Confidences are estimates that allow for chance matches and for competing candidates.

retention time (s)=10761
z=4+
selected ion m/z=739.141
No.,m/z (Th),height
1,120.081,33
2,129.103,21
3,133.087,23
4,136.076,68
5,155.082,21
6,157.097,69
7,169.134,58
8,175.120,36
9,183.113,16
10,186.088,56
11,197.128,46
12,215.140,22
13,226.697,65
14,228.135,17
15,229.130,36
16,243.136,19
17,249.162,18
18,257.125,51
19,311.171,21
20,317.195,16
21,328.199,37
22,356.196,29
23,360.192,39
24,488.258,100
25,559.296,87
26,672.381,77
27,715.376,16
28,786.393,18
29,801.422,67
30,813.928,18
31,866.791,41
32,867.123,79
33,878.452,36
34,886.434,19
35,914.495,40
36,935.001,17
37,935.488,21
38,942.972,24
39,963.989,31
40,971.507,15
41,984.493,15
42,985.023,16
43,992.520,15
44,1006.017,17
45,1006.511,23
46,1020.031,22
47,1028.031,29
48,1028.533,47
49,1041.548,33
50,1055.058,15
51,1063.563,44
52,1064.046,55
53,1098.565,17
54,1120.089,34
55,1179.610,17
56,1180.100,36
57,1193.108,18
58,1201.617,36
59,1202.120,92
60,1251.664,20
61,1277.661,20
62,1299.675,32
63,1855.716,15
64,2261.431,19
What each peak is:
* 129.103 = a2
* 136.076 = Imm-Y
* 157.097 = b2
* 169.134 = internal PV-28
* 175.120 = y1
* 186.088 = internal NA
* 197.128 = internal PV
* 215.140 = internal LT
* 228.135 = b3
* 229.130 = y2-17
* 243.136 = internal LE
* 257.125 = internal NAA
* 317.195 = y3
* 328.199 = a5
* 356.196 = b5
* 360.192 = internal PVY
* 488.258 = y5
* 559.296 = y6
* 672.381 = y7
* 715.376 = b8
* 801.422 = y8
* 886.434 = y16^2+
* 914.495 = y9
* 942.972 = y17^2+
* 992.520 = y18^2+
* 1028.031 = y19^2+
* 1028.533 = y19^2+ 13C
* 1063.563 = y20^2+
* 1120.089 = y21^2+
* 1193.108 = y22-17^2+
* 1201.617 = y22^2+
* 1202.120 = y22^2+ 13C
* 1299.675 = y24^2+
Putative peptide: VGAGAPVYLAAVLEYLTAEILELAGNAAR + a potassium ion in place of a proton (+37.956 Da) (site open)
Assignment confidence: 90%
Alternative assignments: none
Precursor neutral mass: 2952.535 Da

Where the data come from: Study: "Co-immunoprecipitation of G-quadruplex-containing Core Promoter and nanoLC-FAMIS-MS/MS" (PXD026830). Species: Homo sapiens. Sample conditions: strain: HEK293T; material: nuclear extract; extract: pull-down with biotinylated G4-containing core promoter DNA; treatment: TMPyP4; dose: 20 µM. Proteolytic enzyme: trypsin. MS instrument: Orbitrap Exploris 480 | fragmentation: HCD.